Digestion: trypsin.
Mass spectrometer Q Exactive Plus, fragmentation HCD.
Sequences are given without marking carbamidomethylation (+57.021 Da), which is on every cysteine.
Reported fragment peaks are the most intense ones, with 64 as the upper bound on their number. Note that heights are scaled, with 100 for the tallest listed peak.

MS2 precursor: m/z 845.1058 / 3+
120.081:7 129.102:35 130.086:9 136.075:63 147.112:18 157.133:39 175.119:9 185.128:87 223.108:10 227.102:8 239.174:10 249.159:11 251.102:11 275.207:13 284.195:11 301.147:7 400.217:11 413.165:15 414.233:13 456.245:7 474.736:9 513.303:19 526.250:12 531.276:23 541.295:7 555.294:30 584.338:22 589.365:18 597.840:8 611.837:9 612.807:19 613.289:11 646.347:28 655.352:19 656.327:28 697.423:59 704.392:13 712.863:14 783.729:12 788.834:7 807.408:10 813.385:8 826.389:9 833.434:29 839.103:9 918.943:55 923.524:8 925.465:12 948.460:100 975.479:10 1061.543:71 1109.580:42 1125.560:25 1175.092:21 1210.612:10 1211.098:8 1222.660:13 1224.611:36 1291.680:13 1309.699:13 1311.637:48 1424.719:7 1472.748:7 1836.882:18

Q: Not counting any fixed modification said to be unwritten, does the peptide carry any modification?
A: Modifications to report: none.

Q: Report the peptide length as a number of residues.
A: Residues: 23.

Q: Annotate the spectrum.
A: 147.112 y(1), 275.207 y(2), 589.365 y(5), 704.392 y(6), 833.434 y(7), 948.460 y(8), 474.736 y(8)++, 1061.543 y(9), 531.276 y(9)++, 1224.611 y(10), 612.807 y(10)++, 1311.637 y(11), 656.327 y(11)++, 1424.719 y(12), 712.863 y(12)++, 1836.882 y(16), 918.943 y(16)++, 975.479 y(17)++, 1125.560 y(20)++, 1175.092 y(21)++, 783.729 y(21)+++, 1210.612 y(22)++, 807.408 y(22)+++, 185.128 b(2), 284.195 b(3), 456.245 b(5), 584.338 b(6), 697.423 b(7), 923.524 b(9), 1109.580 b(11), 555.294 b(11)++, 1222.660 b(12), 611.837 b(12)++, 1309.699 b(13), 655.352 b(13)++, 1472.748 b(14), 129.102 y(1)-H2O, 130.086 y(1)-NH3, 1291.680 b(13)-H2O, 646.347 b(13)-H2O++, 157.133 a(2), 839.103 precursor-H2O+++, 223.108 int. SY-CO, 227.102 int. PE, 251.102 int. SY, 400.217 int. VGDK, 413.165 int. PEGE, 414.233 int. GDKI, 526.250 int. PEGEL, 136.075 Y immonium

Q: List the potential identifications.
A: IAVGDKIPEGELSYIDEDNSLKK
Posterior probability: 99%